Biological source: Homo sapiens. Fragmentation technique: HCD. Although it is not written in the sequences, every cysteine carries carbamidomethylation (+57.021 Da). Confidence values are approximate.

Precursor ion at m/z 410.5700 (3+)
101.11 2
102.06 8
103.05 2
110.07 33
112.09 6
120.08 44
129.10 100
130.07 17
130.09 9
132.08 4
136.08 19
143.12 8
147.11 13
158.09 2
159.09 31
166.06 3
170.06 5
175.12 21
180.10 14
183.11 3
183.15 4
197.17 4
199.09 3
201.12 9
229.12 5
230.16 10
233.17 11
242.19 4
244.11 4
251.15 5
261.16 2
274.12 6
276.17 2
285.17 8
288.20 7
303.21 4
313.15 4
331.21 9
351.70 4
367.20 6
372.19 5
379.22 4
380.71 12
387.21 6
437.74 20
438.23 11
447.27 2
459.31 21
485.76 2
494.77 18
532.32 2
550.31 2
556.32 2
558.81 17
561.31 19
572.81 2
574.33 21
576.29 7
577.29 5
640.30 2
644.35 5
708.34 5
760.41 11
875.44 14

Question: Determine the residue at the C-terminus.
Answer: Lysine (K).

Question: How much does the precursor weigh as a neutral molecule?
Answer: Taking the proton mass 1.00728 off the m/z and then multiplying by 3 gives 1228.688 Da.

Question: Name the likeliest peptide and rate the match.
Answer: LKLDWDGVRK (0.99)

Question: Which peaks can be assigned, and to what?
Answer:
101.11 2 K immonium
102.06 8 ?
103.05 2 ?
110.07 33 ?
112.09 6 R-NH3 immonium
120.08 44 ?
129.10 100 y1-H2O
130.07 17 ?
130.09 9 y1-NH3
132.08 4 ?
136.08 19 ?
143.12 8 ?
147.11 13 y1
158.09 2 ?
159.09 31 W immonium
166.06 3 ?
170.06 5 ?
175.12 21 ?
180.10 14 ?
183.11 3 ?
183.15 4 ?
197.17 4 ?
199.09 3 ?
201.12 9 ?
229.12 5 ?
230.16 10 y4 2+
233.17 11 ?
242.19 4 b2
244.11 4 ?
251.15 5 ?
261.16 2 ?
274.12 6 ?
276.17 2 ?
285.17 8 ?
288.20 7 ?
303.21 4 y2
313.15 4 ?
331.21 9 ?
351.70 4 ?
367.20 6 ?
372.19 5 y6-NH3 2+
379.22 4 ?
380.71 12 y6 2+
387.21 6 ?
437.74 20 ?
438.23 11 y7 2+
447.27 2 ?
459.31 21 y4
485.76 2 y8-H2O 2+
494.77 18 y8 2+
532.32 2 ?
550.31 2 ?
556.32 2 y5-H2O
558.81 17 y9 2+
561.31 19 ?
572.81 2 ?
574.33 21 y5
576.29 7 ?
577.29 5 ?
640.30 2 ?
644.35 5 ?
708.34 5 ?
760.41 11 y6
875.44 14 y7

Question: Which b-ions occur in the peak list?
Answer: b2.

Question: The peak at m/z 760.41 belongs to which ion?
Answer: Identity of m/z 760.41: y6 - the last 6 residues (WDGVRK), charge 1+.